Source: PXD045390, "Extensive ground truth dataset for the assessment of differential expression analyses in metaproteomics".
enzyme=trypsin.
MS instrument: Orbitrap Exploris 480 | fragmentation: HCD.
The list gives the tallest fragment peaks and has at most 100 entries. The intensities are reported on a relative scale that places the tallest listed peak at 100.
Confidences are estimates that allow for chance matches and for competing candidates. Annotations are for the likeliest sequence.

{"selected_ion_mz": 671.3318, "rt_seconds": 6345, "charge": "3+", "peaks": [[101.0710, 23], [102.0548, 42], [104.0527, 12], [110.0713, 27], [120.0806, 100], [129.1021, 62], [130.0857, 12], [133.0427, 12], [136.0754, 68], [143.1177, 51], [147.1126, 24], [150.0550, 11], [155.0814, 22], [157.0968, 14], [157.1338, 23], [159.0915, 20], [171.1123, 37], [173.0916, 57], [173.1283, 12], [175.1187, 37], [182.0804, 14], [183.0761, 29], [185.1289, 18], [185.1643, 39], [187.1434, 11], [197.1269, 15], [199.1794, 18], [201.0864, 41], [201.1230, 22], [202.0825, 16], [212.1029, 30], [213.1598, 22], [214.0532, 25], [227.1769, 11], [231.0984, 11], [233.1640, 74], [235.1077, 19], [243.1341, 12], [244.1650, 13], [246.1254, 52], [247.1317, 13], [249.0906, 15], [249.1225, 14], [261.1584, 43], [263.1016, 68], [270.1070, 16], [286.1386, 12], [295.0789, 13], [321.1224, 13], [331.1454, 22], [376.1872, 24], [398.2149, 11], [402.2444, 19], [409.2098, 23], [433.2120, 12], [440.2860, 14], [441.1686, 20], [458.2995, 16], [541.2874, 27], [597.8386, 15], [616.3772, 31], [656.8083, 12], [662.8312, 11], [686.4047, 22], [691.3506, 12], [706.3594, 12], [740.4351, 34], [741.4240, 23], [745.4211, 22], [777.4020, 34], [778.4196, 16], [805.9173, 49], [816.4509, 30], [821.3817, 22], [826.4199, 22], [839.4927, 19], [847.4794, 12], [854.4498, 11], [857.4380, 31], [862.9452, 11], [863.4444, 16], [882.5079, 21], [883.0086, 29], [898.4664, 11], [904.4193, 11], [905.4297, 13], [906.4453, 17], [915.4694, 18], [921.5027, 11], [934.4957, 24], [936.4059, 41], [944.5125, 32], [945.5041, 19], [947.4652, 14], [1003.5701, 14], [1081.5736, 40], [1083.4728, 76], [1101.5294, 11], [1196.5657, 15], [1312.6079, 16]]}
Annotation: 175.1187 = y1 | 402.2444 = y3 | 616.3772 = y5 | 745.4211 = y6 | 816.4509 = y7 | 944.5125 = y8 | 1081.5736 = y9 | 541.2874 = y9^2+ | 597.8386 = y10^2+ | 777.4020 = y13^2+ | 805.9173 = y14^2+ | 862.9452 = y15^2+ | 906.4453 = y16^2+ | 201.0864 = b2 | 183.0761 = b2-H2O | 270.1070 = b3-H2O | 441.1686 = b5-H2O | 102.0548 = a1 | 173.0916 = a2 | 376.1872 = int. DFI | 398.2149 = int. FIH | 101.0710 = imm Q | 110.0713 = imm H | 120.0806 = imm F | 863.4444 = y15^2+ isotope
What it could be: {"EASNGPDFIHQAETILNR": "near certain"}
Elemental formula: C86H134N26O30
Error: -1.2 ppm
Apparently also in the isolation window: FLFDDETAMVR (2+), giving 261.1584 = b2 | 821.3817 = y7 | 936.4059 = y8 | 1083.4728 = y9 | 1196.5657 = y10